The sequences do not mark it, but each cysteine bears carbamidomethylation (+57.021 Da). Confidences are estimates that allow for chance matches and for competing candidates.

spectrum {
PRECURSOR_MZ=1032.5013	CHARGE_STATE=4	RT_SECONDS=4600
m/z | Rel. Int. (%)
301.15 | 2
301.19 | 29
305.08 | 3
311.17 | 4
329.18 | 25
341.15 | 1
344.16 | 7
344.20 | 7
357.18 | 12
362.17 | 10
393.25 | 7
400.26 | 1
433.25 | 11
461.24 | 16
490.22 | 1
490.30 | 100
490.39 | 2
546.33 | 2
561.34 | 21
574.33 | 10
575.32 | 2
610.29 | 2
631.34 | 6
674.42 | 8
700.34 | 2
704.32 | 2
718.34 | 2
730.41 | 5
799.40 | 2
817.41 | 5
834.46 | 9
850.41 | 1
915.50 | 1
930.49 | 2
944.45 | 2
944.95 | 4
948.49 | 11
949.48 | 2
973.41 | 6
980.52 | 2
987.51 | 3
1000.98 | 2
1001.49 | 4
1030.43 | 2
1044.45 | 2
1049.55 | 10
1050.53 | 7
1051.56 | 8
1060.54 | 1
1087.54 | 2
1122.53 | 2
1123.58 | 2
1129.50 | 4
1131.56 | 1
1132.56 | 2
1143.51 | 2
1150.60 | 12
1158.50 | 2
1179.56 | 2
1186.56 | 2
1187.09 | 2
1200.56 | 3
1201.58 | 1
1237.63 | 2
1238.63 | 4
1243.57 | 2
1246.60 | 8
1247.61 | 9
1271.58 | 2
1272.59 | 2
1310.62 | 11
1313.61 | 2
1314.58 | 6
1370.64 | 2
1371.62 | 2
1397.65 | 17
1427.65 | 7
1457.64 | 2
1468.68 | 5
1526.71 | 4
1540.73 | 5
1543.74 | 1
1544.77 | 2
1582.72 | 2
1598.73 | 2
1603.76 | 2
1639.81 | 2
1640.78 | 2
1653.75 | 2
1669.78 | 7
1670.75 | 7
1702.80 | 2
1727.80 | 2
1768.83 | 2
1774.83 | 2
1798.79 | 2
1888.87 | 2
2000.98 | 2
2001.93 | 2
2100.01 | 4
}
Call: DIPTYVVGVNEQDYSHEVADIISNASCTTNCLAPFVK
ID confidence: 90%
Other possibilities: none found
Modified residues: only the fixed ones
Elemental formula: C179H276N46O62S2
Calculated mass: 4125.9300 Da
Share of listed intensity explained: 45%
Backbone bonds with an ion: 13 of 36
Order not shown by the fragments: D1-I22, F35-K37
Labelled peaks:
internal PTY	362.17
y3	393.25
internal PTYV	461.24
y4	490.30
y5	561.34
y6	674.42
y7	834.46
y8	948.49
y9	1049.55
y10-18	1132.56
y10	1150.60
y11	1310.62
y12	1397.65
y13	1468.68
y27-17^2	1526.71
y14	1582.72
y15	1669.78
b32-18^2	1774.83

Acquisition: Protease for the digest: trypsin. Instrument: Q Exactive HF; fragmentation: HCD.